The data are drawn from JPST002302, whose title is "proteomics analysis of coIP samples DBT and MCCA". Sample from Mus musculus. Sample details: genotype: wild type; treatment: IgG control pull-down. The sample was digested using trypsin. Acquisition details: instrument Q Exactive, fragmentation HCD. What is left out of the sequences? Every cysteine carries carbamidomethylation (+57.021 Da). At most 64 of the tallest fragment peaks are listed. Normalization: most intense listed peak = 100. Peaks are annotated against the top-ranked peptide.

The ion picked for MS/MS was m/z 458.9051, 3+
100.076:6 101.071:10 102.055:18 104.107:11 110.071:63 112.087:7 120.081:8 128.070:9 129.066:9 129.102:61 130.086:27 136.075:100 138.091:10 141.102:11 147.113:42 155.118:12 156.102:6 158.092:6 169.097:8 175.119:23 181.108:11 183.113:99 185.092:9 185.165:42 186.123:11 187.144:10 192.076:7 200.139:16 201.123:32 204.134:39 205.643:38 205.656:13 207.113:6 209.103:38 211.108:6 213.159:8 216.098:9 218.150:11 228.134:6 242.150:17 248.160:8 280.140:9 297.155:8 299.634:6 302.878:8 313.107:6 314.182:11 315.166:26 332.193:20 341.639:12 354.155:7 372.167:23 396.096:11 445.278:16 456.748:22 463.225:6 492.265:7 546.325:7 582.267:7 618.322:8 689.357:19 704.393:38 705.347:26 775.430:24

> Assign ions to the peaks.
* 147.113 = y1+ +K
* 204.134 = y2+ +G
* 332.193 = y3+ +Q
* 445.278 = y4+ +L
* 546.325 = y5+ +T
* 704.393 = y7+ +GT
* 775.430 = y8+ +A
* 456.748 = y9++ +H
* 492.265 = y10++ +A
* 129.102 = y1-H2O+
* 130.086 = y1-NH3+
* 186.123 = y2-H2O+
* 314.182 = y3-H2O+
* 315.166 = y3-NH3+
* 211.108 = b2-H2O+
* 582.267 = b5-H2O+
* 102.055 = a1+
* 201.123 = a2+
* 129.066 = AG internal
* 181.108 = AH-CO internal
* 209.103 = AH internal
* 242.150 = LQ internal
* 280.140 = AHA internal
* 372.167 = YAH internal
* 101.071 = immonium Q
* 110.071 = immonium H
* 136.075 = immonium Y

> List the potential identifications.
EVYAHAGTTLQGK
Conf.: 99%